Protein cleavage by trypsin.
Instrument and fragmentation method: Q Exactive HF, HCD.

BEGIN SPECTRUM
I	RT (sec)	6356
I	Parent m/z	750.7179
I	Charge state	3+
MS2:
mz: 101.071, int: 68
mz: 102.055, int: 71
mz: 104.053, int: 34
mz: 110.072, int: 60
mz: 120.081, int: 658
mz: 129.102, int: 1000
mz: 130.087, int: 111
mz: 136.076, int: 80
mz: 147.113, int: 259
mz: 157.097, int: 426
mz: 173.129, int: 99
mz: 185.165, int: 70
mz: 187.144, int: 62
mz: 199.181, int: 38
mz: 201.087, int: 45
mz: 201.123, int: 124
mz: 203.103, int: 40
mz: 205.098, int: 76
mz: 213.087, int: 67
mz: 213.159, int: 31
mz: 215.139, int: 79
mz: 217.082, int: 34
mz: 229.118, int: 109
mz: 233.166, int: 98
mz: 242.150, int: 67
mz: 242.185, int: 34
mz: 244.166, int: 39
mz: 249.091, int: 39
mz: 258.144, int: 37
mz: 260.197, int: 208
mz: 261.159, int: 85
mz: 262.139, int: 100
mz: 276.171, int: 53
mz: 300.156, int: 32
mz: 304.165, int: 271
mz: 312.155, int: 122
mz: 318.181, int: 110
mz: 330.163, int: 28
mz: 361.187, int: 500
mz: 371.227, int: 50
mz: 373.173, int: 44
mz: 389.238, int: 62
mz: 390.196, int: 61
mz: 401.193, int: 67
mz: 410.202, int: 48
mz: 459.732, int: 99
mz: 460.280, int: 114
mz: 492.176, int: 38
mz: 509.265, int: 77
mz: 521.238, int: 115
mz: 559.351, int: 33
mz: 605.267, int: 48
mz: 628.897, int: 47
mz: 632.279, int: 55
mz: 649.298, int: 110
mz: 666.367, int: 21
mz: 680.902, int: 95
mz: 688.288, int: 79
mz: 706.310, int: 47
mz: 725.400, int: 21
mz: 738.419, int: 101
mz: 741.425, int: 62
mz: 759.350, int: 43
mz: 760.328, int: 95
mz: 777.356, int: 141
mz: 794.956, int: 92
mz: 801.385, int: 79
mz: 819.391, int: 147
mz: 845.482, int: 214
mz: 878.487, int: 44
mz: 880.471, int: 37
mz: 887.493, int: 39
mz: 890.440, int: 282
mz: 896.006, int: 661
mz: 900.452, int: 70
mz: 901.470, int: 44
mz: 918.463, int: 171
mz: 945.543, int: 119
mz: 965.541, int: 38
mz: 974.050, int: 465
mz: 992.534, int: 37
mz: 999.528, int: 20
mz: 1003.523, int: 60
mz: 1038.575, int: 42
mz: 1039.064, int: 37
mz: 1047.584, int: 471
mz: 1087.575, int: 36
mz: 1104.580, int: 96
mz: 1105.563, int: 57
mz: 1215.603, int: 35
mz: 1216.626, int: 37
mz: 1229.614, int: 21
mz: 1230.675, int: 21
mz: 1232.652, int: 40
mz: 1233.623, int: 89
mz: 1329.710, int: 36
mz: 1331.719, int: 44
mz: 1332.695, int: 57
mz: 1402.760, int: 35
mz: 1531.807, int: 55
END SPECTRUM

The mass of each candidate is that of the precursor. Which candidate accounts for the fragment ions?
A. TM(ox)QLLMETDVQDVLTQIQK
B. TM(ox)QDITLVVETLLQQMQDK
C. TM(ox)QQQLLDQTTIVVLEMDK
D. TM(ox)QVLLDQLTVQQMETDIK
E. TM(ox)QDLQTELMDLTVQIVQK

B, that is, TM(ox)QDITLVVETLLQQMQDK. The matched b and y ions number 2 for A, 17 for B, 4 for C, 3 for D and 5 for E.

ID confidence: 99%
Assignments: 147.113 y1 | 262.139 y2 | 390.196 y3 | 521.238 y4 | 649.298 y5 | 777.356 y6 | 890.440 y7 | 1003.523 y8 | 1104.580 y9 | 1233.623 y10 | 1332.695 y11 | 249.091 b2 | 492.176 b4 | 605.267 b5 | 706.310 b6 | 819.391 b7 | 918.463 b8 | 129.102 y1-H2O | 130.087 y1-NH3 | 373.173 y3-NH3 | 632.279 y5-NH3 | 759.350 y6-H2O | 760.328 y6-NH3 | 1215.603 y10-H2O | 992.534 y17-H2O++ | 688.288 b6-H2O | 801.385 b7-H2O | 900.452 b8-H2O | 999.528 b9-H2O | 1229.614 b11-H2O | 101.071 imm. Q | 102.055 imm. E | 104.053 imm. M